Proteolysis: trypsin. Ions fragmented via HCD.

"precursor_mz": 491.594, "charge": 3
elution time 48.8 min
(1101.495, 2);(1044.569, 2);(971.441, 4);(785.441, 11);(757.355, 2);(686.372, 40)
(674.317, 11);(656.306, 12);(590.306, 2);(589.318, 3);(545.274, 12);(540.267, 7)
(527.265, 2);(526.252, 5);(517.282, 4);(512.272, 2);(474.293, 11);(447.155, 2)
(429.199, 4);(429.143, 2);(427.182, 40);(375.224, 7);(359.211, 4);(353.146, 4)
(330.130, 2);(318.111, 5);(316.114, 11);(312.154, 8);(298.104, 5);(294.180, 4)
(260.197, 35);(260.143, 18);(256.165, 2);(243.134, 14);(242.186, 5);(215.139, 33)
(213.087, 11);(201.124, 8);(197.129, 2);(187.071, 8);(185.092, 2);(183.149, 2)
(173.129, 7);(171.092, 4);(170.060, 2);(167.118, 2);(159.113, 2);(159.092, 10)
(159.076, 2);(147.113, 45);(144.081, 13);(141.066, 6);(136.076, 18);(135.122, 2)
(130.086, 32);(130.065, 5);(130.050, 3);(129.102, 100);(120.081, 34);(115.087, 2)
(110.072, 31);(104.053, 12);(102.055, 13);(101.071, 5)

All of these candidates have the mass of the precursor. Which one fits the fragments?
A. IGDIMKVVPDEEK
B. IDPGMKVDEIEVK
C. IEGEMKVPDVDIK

Pick C, IEGEMKVPDVDIK.

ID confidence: 0.99
Peak annotations: 147.113 = y1 | 260.197 = y2 | 375.224 = y3 | 474.293 = y4 | 589.318 = y5 | 686.372 = y6 | 785.441 = y7 | 1044.569 = y9 | 243.134 = b2 | 429.199 = b4 | 129.102 = y1-H2O | 130.086 = y1-NH3 | 242.186 = y2-H2O | 215.139 = a2 | 298.104 = internal EGE-H2O | 312.154 = internal VPD | 316.114 = internal EGE | 318.111 = internal GEM | 330.130 = internal DVD | 359.211 = internal MKV | 427.182 = internal PDVD | 447.155 = internal EGEM | 540.267 = internal PDVDI | 102.055 = immonium E | 104.053 = immonium M